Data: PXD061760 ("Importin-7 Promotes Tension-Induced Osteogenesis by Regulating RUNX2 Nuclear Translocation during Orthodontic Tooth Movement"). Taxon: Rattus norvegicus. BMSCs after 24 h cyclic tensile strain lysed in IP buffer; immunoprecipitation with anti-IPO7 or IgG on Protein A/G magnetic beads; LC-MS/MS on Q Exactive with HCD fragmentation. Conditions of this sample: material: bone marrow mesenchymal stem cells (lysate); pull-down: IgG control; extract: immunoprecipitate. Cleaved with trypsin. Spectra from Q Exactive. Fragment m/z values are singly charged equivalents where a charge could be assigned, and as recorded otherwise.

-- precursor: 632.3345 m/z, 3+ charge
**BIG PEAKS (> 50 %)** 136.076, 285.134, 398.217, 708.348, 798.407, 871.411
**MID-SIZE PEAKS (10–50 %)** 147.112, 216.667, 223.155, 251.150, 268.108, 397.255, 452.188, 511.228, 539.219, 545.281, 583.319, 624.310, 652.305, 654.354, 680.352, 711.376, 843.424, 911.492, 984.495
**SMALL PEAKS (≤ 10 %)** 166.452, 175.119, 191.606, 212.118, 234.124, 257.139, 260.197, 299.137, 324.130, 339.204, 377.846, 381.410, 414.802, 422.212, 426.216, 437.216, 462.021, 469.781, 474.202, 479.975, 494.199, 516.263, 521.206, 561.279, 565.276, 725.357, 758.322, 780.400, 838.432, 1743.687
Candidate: FHIFYYLLSGAGEHLK
Conf.: very strong
Mods: none
Molecular formula: C93H131N21O22
Explained intensity: 72%
Bond coverage: 13 of 15
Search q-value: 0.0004
Neutral mass: 1893.982 Da
Order not fixed by the main ion series: F1-H2, G12-E13
Peak assignments: 147.112 is y1 | 260.197 is y2 | 397.255 is y3 | 583.319 is y5 | 654.354 is y6 | 711.376 is y7 | 798.407 is y8 | 911.492 is y9 | 285.134 is b2 | 398.217 is b3 | 545.281 is b4 | 708.348 is b5 | 871.411 is b6 | 984.495 is b7 | 780.400 is y8-H2O | 257.139 is a2 | 680.352 is a5 | 223.155 is internal HI-CO | 251.150 is internal HI | 324.130 is internal GEH | 437.216 is internal GEHL | 474.202 is internal FYY | 561.279 is internal HIFY | 136.076 is immonium Y